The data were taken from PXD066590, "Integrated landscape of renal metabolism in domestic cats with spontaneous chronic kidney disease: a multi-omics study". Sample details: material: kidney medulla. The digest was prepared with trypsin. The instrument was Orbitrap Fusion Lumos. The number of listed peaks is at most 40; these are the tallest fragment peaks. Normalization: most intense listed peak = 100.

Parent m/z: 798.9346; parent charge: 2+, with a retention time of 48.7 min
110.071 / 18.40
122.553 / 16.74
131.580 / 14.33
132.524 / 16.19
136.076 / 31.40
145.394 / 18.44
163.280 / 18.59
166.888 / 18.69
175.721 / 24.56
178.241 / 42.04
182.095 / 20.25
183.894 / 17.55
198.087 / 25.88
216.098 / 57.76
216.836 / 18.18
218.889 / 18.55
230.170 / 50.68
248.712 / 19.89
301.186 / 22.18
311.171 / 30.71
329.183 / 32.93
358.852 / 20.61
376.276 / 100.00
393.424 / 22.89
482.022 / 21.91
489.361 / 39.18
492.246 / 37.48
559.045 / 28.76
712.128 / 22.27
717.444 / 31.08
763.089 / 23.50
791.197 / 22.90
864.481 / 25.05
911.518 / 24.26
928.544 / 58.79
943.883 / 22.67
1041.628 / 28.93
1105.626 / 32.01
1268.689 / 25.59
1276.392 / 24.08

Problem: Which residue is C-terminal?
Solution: Lysine, i.e. K.

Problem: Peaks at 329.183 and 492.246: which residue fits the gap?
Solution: The gap is 163.063, which matches tyrosine (Y), residue mass 163.063.

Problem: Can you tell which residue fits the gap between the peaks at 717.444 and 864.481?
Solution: The match is methionine (M) with oxidation: gap 147.037, residue mass 147.035.

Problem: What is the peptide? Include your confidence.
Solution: NTLYLQM[Oxidation]NNLK[TMT6plex]
Confidence: very high, 99%

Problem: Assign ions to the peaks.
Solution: Y immonium (136.08), b2-H2O (198.09), b2 (216.10), cleaved tag (230.17), a3 (301.19), b3-H2O (311.17), b3 (329.18), y1 (376.28), y2 (489.36), b4 (492.25), y4 (717.44), y5 (864.48), y6-CH4SO (928.54), y7-CH4SO (1041.63), y7 (1105.63), y8 (1268.69)

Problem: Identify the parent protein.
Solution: IgH variable region (A0A291NGY5), residues 95 to 105; it is shared, with other genes numbering 2.

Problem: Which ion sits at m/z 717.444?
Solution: m/z 717.444 is assigned as y4, that is, the last 4 residues (NNLK), charge 1+.

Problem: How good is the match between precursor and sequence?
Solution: The calculated m/z equals 798.9345; accordingly, the error equals +0.1 ppm.